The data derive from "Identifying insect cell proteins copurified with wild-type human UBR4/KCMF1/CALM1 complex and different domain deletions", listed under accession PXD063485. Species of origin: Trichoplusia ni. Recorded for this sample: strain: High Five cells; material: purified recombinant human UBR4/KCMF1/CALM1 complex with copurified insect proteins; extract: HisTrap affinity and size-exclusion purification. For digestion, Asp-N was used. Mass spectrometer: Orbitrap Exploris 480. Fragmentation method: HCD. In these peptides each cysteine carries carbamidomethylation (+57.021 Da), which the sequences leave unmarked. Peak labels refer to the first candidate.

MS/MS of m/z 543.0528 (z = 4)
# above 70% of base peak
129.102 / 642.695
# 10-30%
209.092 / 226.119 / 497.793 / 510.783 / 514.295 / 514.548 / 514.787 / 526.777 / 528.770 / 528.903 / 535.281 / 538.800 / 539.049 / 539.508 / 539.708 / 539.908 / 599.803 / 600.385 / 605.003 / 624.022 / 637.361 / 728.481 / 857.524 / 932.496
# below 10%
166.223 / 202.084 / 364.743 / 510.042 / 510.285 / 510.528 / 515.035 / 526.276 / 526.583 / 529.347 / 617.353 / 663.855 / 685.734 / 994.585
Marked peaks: 226.119 [b2-H2O], 364.743 [y6^2+], 497.793 [y8^2+], 514.295 [y17^4+], 514.548 [y17^4+ M+1], 529.347 [y4], 538.800 [precursor-NH3^4+], 539.049 [precursor-NH3^4+ M+1], 600.385 [y5], 642.695 [y16^3+], 728.481 [y6], 857.524 [y7], 932.496 [b16-H2O^2+], 994.585 [y8]
Proposed peptide: DKGYDRVNVKHEKALQRI
Conf.: 90%
Lower-ranked matches: none close
Modified residues: none
Calculated monoisotopic mass: 2168.1814 Da
Share of listed intensity explained: 41%
Backbone bonds with an ion: 7 of 17
Protein match: Eukaryotic translation initiation factor 3 subunit D (LOC113492047, A0A7E5VA16)
Protein positions: 199-216
Protein's organism: Trichoplusia ni
Observed mass: 2168.182 Da
Residues the ladder does not order: G3-K10, L15-I18